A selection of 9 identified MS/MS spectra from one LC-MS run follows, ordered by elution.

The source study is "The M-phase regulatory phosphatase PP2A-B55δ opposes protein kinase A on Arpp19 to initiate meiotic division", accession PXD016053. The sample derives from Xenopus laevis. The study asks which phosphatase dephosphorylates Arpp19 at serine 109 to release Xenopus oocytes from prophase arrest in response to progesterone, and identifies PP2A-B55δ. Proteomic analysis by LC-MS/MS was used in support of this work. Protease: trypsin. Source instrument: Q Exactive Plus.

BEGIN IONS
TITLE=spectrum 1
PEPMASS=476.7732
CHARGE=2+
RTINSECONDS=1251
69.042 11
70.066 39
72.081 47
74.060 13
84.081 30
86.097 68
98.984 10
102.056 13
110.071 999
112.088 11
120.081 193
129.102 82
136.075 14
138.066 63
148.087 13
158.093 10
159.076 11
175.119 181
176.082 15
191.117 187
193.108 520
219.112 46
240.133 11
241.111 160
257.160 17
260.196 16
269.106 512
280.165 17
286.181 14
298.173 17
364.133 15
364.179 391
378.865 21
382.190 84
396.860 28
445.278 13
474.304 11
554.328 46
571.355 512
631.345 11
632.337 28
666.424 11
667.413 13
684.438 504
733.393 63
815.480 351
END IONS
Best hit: HMLPTVVR 0.99
Precursor error: -0.6 ppm; Explained intensity: 74%; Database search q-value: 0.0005; Residues the ladder does not order: T5-V7
Peak annotations:
m/z 110.071: H immonium
m/z 269.106: b(2)+
m/z 571.355: y(5)+
m/z 684.438: y(6)+
m/z 364.179: b(3)-H2O+
m/z 815.480: y(7)+
m/z 175.119: y(1)+
m/z 241.111: a(2)+
m/z 382.190: b(3)+
m/z 86.097: L/I immonium
m/z 72.081: V immonium
m/z 554.328: y(5)-NH3+
m/z 70.066: P immonium
m/z 298.173: internal-PTV
m/z 280.165: internal-PTV-H2O
m/z 257.160: y(2)-NH3+
m/z 286.181: y(5)++
m/z 74.060: T immonium
m/z 667.413: y(6)-NH3+
m/z 666.424: y(6)-H2O+
m/z 474.304: y(4)+
m/z 112.088: R-NH3 immonium
m/z 158.093: y(1)-NH3+

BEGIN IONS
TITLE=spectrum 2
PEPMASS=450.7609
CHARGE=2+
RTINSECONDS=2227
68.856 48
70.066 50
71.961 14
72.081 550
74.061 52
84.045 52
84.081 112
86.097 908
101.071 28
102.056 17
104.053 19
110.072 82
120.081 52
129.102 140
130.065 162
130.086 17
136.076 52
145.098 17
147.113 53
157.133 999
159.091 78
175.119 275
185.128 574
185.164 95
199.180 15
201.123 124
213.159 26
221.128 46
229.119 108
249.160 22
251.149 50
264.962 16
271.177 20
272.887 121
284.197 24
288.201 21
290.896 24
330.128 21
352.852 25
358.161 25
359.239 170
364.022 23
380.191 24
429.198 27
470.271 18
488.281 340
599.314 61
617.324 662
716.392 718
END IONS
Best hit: ALVEEAIR 0.99
Precursor error: -0.4 ppm; Explained intensity: 81%; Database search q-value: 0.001; Residues the ladder does not order: A1-L2
Peak annotations:
m/z 157.133: a(2)+
m/z 86.097: L/I immonium
m/z 716.392: y(6)+
m/z 617.324: y(5)+
m/z 185.128: b(2)+
m/z 72.081: V immonium
m/z 488.281: y(4)+
m/z 175.119: y(1)+
m/z 359.239: y(3)+
m/z 201.123: internal-VE-CO
m/z 229.119: internal-VE
m/z 185.164: internal-LV-CO
m/z 599.314: y(5)-H2O+
m/z 84.045: E-H2O immonium
m/z 429.198: internal-VEEA
m/z 213.159: internal-LV
m/z 358.161: internal-VEE
m/z 284.197: b(3)+
m/z 330.128: internal-EEA
m/z 288.201: y(2)+
m/z 271.177: y(2)-NH3+
m/z 470.271: y(4)-H2O+
m/z 102.056: E immonium

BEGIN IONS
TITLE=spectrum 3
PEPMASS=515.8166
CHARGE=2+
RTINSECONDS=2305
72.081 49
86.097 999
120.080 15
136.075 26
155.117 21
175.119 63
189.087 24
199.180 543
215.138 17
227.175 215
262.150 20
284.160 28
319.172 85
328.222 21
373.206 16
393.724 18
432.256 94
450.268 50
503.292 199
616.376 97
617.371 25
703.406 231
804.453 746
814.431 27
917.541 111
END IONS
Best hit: ILTSLALGSR 0.99
Precursor error: +0.4 ppm; Explained intensity: 95%; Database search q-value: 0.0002; Residues the ladder does not order: none
Peak annotations:
m/z 86.097: L/I immonium
m/z 804.453: y(8)+
m/z 199.180: a(2)+
m/z 703.406: y(7)+
m/z 227.175: b(2)+
m/z 503.292: y(5)+
m/z 917.541: y(9)+
m/z 616.376: y(6)+
m/z 432.256: y(4)+
m/z 319.172: y(3)+
m/z 175.119: y(1)+
m/z 450.268: y(9)-H2O++
m/z 189.087: internal-TS
m/z 328.222: b(3)+
m/z 262.150: y(2)+
m/z 393.724: y(8)-H2O++
m/z 215.138: internal-LT
m/z 373.206: internal-TSLA

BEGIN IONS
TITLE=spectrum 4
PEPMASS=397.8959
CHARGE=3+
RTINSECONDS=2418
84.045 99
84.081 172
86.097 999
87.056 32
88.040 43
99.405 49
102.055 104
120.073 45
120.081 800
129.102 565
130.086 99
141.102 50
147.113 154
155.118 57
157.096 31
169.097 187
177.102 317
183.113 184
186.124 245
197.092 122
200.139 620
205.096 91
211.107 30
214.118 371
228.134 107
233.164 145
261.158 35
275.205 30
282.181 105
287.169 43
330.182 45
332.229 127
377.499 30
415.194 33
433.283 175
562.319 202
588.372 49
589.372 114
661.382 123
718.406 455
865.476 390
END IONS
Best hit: VNIFGVETGKK 0.99
Precursor error: -0.0 ppm; Explained intensity: 84%; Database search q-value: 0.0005; Residues the ladder does not order: V1-N2, E7-T8
Peak annotations:
m/z 86.097: L/I immonium
m/z 120.081: F immonium
m/z 200.139: internal-NI-CO
m/z 129.102: y(1)-H2O+
m/z 718.406: y(7)+
m/z 865.476: y(8)+
m/z 214.118: b(2)+
m/z 177.102: internal-FG-CO
m/z 186.124: a(2)+
m/z 562.319: y(5)+
m/z 84.081: K-NH3 immonium
m/z 147.113: y(1)+
m/z 233.164: internal-IF-CO
m/z 332.229: y(3)+
m/z 661.382: y(6)+
m/z 197.092: b(2)-NH3+
m/z 228.134: internal-NI
m/z 102.055: E immonium
m/z 130.086: y(1)-NH3+
m/z 84.045: E-H2O immonium
m/z 205.096: internal-FG
m/z 287.169: internal-TGK
m/z 261.158: internal-IF
m/z 87.056: N immonium
m/z 157.096: internal-GV
m/z 275.205: y(2)+

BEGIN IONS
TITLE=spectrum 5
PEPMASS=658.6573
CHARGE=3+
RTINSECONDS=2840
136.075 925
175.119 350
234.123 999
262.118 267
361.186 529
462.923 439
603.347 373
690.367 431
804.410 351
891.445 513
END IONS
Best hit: NFVISNTSGYSNSSILDR 0.90
Precursor error: +0.5 ppm; Explained intensity: 92%; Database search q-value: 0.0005; Residues the ladder does not order: N1-F2, I4-Y10, S14-D17
Peak annotations:
m/z 234.123: a(2)+
m/z 136.075: Y immonium
m/z 361.186: b(3)+
m/z 891.445: y(8)+
m/z 690.367: y(6)+
m/z 603.347: y(5)+
m/z 804.410: y(7)+
m/z 175.119: y(1)+
m/z 262.118: b(2)+

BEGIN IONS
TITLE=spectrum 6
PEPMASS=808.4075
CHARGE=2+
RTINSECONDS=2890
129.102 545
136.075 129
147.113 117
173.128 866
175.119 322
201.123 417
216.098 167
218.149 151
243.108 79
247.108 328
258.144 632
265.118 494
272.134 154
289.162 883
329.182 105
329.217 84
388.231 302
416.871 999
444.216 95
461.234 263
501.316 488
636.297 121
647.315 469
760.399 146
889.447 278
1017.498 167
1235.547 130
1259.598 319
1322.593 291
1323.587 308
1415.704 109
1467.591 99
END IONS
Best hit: SIGVNQQEIWNEAK 0.99
Precursor error: +0.2 ppm; Explained intensity: 46%; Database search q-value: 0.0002; Residues the ladder does not order: S1-I2, N5-Q6, N11-E12
Peak annotations:
m/z 173.128: a(2)+
m/z 258.144: b(3)+
m/z 129.102: y(1)-H2O+
m/z 647.315: y(5)+
m/z 201.123: b(2)+
m/z 1259.598: y(10)+
m/z 889.447: y(7)+
m/z 461.234: y(4)+
m/z 1017.498: y(8)+
m/z 218.149: y(2)+
m/z 760.399: y(6)+
m/z 147.113: y(1)+
m/z 1415.704: y(12)+
m/z 329.182: y(3)-H2O+
m/z 243.108: internal-NQ

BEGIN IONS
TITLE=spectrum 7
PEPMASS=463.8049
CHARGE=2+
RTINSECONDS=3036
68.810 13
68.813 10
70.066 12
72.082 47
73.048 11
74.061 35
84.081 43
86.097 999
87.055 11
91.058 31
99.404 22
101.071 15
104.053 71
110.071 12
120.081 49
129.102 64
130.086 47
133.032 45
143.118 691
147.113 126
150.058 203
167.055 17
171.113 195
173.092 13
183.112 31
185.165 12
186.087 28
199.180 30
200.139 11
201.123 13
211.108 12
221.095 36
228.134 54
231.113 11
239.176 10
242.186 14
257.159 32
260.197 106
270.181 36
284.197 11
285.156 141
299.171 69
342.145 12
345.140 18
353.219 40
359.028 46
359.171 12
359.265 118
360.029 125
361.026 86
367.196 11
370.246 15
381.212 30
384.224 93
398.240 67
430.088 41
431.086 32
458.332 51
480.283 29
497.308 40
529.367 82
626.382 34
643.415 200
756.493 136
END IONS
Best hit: GLLNAVVIK 0.99
Precursor error: -0.9 ppm; Explained intensity: 74%; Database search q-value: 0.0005; Residues the ladder does not order: G1-L2
Peak annotations:
m/z 86.097: L/I immonium
m/z 143.118: a(2)+
m/z 643.415: y(6)+
m/z 171.113: b(2)+
m/z 285.156: internal-NAV
m/z 756.493: y(7)+
m/z 147.113: y(1)+
m/z 359.265: y(3)+
m/z 260.197: y(2)+
m/z 384.224: internal-NAVV
m/z 529.367: y(5)+
m/z 299.171: internal-LNA
m/z 398.240: b(4)+
m/z 129.102: y(1)-H2O+
m/z 228.134: internal-LN
m/z 458.332: y(4)+
m/z 72.082: V immonium
m/z 130.086: y(1)-NH3+
m/z 84.081: K-NH3 immonium
m/z 270.181: internal-AVV
m/z 626.382: y(6)-NH3+
m/z 381.212: b(4)-NH3+
m/z 186.087: internal-NA
m/z 370.246: a(4)+
m/z 242.186: y(2)-H2O+
m/z 87.055: N immonium
m/z 200.139: internal-LN-CO
m/z 284.197: b(3)+

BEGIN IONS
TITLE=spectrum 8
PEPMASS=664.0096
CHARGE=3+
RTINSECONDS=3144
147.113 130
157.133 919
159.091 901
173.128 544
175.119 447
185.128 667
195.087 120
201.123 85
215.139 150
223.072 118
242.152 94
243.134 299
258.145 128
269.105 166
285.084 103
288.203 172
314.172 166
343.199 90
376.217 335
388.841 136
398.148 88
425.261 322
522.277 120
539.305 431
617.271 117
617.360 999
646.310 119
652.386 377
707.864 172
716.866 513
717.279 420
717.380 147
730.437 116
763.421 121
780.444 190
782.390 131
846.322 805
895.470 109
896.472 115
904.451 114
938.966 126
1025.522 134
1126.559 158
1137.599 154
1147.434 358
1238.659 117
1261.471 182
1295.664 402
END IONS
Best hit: IAIEMHGTLEDQLNHLR 0.99
Precursor error: -1.6 ppm; Explained intensity: 51%; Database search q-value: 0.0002; Residues the ladder does not order: I3-E4, L9-E10
Peak annotations:
m/z 157.133: a(2)+
m/z 185.128: b(2)+
m/z 716.866: y(12)++
m/z 175.119: y(1)+
m/z 539.305: y(4)+
m/z 1295.664: y(11)+
m/z 652.386: y(5)+
m/z 425.261: y(3)+
m/z 243.134: internal-IE
m/z 780.444: y(6)+
m/z 288.203: y(2)+
m/z 707.864: y(12)-H2O++
m/z 314.172: internal-AIE
m/z 269.105: internal-MH
m/z 1137.599: y(9)+
m/z 215.139: internal-TL
m/z 782.390: y(13)++
m/z 938.966: y(16)++
m/z 763.421: y(6)-NH3+
m/z 522.277: y(4)-NH3+
m/z 195.087: internal-HG
m/z 1238.659: y(10)+
m/z 896.472: y(7)+ isotope
m/z 895.470: y(7)+
m/z 398.148: internal-EMH

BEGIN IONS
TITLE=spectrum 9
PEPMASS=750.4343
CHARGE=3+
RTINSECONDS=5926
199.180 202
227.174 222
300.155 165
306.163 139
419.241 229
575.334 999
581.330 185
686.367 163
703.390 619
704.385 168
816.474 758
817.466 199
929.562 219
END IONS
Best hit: LLEELAPIAIDAALLQGVLMR 0.90
Precursor error: -2.4 ppm; Explained intensity: 96%; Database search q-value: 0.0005; Residues the ladder does not order: E3-A13, G17-V18, M20-R21
Peak annotations:
m/z 575.334: y(5)+
m/z 816.474: y(7)+
m/z 703.390: y(6)+
m/z 419.241: y(3)+
m/z 227.174: b(2)+
m/z 929.562: y(8)+
m/z 199.180: a(2)+
m/z 817.466: y(16)-H2O++
m/z 581.330: internal-PIAIDA
m/z 300.155: internal-AID
m/z 686.367: y(6)-NH3+
m/z 306.163: y(2)+